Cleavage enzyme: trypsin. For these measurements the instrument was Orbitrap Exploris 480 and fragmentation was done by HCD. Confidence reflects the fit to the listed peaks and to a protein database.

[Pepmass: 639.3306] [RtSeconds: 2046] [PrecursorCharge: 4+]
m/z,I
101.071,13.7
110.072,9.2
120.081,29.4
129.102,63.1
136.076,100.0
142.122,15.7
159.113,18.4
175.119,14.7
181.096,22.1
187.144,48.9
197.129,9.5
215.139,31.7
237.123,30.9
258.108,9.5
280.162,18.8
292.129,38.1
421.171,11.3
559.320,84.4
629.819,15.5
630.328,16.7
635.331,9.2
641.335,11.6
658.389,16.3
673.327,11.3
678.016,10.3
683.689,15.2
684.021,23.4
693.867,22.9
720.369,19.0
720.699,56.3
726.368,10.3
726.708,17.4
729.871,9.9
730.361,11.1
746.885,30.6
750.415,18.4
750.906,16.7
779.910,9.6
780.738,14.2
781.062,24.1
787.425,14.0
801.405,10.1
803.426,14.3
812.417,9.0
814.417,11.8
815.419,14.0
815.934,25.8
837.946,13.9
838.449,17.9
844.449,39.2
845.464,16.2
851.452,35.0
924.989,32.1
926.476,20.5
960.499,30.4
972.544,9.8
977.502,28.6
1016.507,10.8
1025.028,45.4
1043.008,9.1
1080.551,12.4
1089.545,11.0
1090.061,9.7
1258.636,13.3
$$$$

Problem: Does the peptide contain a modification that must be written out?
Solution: None.

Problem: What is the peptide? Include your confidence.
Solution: LTYQEAFAMLKGNDKGEVPSTVR 99%

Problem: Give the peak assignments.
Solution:
ion	m/z
immonium Q	101.071
immonium F	120.081
immonium Y	136.076
y1	175.119
a2	187.144
b2-H2O	197.129
b2	215.139
int QE	258.108
y5++	280.162
int YQ	292.129
int YQE	421.171
y5	559.320
y12++	629.819
y6	658.389
y19+++	683.689
y19+++ iso1	684.021
y13++	693.867
y20+++	726.368
y20+++ iso1	726.708
y14++	750.415
y21+++	780.738
y7	787.425
y22+++	814.417
y15++	815.934
y8	844.449
y16++	851.452
y17++	924.989
y18++	960.499
y9	972.544
y19-NH3++	1016.507
y19++	1025.028
y20-NH3++	1080.551
y12	1258.636

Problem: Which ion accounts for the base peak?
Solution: The peak at m/z 136.076 is assigned to immonium Y, which represents the immonium ion of tyrosine.

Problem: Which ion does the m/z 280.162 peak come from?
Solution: Assignment for m/z 280.162: y5++, i.e. the last 5 residues (PSTVR), charge 2+.

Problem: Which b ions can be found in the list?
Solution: b2.